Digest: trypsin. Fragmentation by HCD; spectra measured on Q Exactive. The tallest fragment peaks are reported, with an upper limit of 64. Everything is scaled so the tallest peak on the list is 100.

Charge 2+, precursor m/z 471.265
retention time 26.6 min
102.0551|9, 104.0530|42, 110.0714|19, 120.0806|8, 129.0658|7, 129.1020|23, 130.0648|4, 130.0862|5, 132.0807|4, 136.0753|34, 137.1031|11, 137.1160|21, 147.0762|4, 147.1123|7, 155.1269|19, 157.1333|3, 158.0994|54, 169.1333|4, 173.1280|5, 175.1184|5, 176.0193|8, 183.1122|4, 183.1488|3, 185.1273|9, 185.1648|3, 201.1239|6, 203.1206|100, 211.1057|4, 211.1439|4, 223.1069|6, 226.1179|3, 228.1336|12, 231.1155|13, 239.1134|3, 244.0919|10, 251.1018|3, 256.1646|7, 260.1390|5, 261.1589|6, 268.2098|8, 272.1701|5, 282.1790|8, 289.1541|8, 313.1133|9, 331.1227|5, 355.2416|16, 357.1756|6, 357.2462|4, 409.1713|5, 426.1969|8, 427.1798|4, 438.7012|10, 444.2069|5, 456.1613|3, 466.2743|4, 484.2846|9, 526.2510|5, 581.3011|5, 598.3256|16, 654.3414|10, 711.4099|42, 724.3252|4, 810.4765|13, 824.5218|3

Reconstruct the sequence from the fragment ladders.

The precursor, m/z 471.265 with charge state 2+, has neutral mass 940.515 Da.

Here is the y series, read from the C-terminus and starting from water plus a proton (19.018):
y1 155.1269: +136.1091 = K(+8.01)
y2 268.2098: +113.0829 = L/I
y3 355.2416: +87.0318 = S
y4 484.2846: +129.0430 = E
y5 598.3256: +114.0410 = N
y6 711.4099: +113.0843 = L/I
y7 810.4765: +99.0666 = V
Going from the last y ion to the whole peptide (MH+): 131.05 = M

MVLNESLK[Label:13C(6)15N(2)] is the matched peptide, and its calculated mass is 940.514 Da. Note that the steps do not separate L from I.

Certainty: firm, 99%
Annotated peaks: 155.1269 [y1], 268.2098 [y2], 355.2416 [y3], 484.2846 [y4], 598.3256 [y5], 711.4099 [y6], 810.4765 [y7], 231.1155 [b2], 137.1160 [y1-H2O], 466.2743 [y4-H2O], 581.3011 [y5-NH3], 203.1206 [a2], 173.1280 [int(SL-CO)], 183.1122 [int(SL-H2O)], 201.1239 [int(SL)], 228.1336 [int(LN)], 244.0919 [int(NE)], 313.1133 [int(NES-H2O)], 331.1227 [int(NES)], 357.1756 [int(LNE)], 444.2069 [int(LNES)], 102.0551 [immonium E], 104.0530 [immonium M]